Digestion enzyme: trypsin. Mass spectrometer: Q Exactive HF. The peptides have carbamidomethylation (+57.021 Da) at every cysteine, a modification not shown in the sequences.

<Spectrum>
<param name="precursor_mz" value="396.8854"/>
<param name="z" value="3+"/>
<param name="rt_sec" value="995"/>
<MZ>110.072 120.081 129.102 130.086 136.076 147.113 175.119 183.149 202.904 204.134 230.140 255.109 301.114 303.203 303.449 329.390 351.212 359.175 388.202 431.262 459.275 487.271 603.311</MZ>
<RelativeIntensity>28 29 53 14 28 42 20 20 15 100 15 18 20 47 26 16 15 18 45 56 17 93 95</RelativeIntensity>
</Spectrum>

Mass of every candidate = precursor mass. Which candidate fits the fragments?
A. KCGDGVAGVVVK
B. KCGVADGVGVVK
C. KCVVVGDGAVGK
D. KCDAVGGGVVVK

C, namely KCVVVGDGAVGK.

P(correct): 99%
Ion assignments:
- y2, 204.134
- y7, 603.311
- b4, 487.271
- y5, 431.262
- y1-H2O, 129.102
- y3, 303.203
- b3, 388.202
- y1, 147.113
- internal GDGA, 301.114
- internal CVV, 359.175
- a4, 459.275
- y1-NH3, 130.086